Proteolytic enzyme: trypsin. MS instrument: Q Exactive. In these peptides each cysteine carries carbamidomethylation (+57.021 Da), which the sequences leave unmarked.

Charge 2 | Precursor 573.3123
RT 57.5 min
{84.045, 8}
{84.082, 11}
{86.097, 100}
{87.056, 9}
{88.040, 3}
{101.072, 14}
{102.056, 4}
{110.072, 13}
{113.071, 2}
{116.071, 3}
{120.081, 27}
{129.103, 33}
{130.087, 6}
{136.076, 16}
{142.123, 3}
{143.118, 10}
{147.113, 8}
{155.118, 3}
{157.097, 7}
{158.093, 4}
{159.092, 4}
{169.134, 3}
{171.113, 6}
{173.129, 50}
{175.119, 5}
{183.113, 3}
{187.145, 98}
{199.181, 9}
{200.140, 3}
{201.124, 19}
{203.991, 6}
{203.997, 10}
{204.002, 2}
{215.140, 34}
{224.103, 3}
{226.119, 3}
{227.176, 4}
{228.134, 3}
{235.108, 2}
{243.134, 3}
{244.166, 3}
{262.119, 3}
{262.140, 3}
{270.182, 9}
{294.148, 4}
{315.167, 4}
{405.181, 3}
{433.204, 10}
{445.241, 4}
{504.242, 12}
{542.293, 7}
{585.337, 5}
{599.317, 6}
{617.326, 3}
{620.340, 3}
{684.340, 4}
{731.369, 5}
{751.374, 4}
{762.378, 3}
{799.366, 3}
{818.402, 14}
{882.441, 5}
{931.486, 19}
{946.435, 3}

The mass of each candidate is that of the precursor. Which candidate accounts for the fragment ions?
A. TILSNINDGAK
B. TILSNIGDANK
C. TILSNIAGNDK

C: TILSNIAGNDK. Matching b and y ions: 7 for A, 7 for B and 9 for C.

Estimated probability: 99%
Fragment assignments: immonium K-NH3 = 84.082; immonium L/I = 86.097; immonium N = 87.056; immonium D = 88.040; y1-H2O = 129.103; y1-NH3 = 130.087; y1 = 147.113; internal-LS-CO = 173.129; internal-LS-H2O = 183.113; a2 = 187.145; internal-IL-CO = 199.181; internal-NI-CO = 200.140; internal-LS = 201.124; b2 = 215.140; internal-IL = 227.176; internal-NI = 228.134; y2 = 262.140; internal-LSN = 315.167; y4 = 433.204; y5 = 504.242; y6-H2O = 599.317; y6 = 617.326; y7 = 731.369; y8 = 818.402; y9 = 931.486